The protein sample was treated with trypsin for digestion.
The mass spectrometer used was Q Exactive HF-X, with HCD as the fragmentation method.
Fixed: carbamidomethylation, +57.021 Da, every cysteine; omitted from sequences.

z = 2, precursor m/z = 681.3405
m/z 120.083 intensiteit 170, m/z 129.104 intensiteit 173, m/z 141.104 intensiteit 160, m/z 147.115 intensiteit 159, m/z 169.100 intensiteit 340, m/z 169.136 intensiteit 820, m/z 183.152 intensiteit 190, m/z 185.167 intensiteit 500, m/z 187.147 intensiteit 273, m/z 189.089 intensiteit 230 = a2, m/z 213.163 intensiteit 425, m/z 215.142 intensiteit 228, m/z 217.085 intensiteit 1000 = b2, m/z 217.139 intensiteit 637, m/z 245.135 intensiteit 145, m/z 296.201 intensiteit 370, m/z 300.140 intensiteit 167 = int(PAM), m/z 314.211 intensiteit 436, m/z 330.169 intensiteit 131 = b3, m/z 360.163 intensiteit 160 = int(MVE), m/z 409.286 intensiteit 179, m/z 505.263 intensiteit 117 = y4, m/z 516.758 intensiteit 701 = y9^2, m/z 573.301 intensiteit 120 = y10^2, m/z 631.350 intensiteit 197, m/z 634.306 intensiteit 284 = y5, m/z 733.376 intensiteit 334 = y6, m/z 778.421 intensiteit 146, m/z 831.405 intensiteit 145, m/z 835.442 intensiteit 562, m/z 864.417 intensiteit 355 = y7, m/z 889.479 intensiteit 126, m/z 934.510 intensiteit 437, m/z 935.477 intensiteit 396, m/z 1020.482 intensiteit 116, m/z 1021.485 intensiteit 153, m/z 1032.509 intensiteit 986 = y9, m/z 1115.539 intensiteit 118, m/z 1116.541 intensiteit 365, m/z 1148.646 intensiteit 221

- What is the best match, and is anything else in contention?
  SELPAMVEQAMR 0.99
Probable co-eluting peptide: IVTIVGFGAEQVK, charge 2, m/z 680.91; its peaks: 147.115 is y1, 213.163 is b2, 314.211 is b3, 631.350 is y6, 778.421 is y7, 835.442 is y8, 934.510 is y9, 1148.646 is y11